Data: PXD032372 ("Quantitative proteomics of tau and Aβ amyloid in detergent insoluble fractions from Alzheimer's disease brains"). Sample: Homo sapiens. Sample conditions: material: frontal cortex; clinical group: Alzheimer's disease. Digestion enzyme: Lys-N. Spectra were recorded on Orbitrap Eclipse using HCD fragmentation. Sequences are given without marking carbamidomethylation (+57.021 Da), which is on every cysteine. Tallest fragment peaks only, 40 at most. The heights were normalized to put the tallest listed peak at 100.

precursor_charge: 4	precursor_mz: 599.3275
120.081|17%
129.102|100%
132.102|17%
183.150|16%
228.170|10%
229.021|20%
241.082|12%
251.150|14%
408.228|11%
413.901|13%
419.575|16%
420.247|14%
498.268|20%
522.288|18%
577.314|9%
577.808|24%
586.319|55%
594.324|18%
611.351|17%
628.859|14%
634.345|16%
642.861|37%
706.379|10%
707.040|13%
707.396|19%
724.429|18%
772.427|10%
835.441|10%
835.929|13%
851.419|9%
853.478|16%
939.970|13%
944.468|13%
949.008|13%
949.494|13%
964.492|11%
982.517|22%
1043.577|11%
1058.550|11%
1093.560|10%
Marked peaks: y1 132.10 | b2 228.17 | internal LH 251.15 | b7^2+ 408.23 | y4 498.27 | b9^2+ 522.29 | b10-18^2+ 577.31 | b10-17^2+ 577.81 | b10^2+ 586.32 | y5-17 594.32 | y5 611.35 | b11-17^2+ 634.35 | b11^2+ 642.86 | y6-17 707.40 | y6 724.43 | b14^2+ 835.93 | y7 853.48 | b16^2+ 949.01 | y8-18 964.49 | y8 982.52 | b9 1043.58 | y9-17 1093.56
Likeliest peptide: KVSDKEKIDQLQEELLHTQL
Probability correct: 99%
Modifications: none
Elemental formula: C104H176N28O36
Calculated mass: 2393.2802 Da
Precursor error: +0.3 ppm
Bonds covered: 11 of 19
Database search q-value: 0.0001
Protein: Dynamin-like GTPase OPA1, mitochondrial (OPA1, O60313)
Protein's organism: Homo sapiens
Observed mass: 2393.281 Da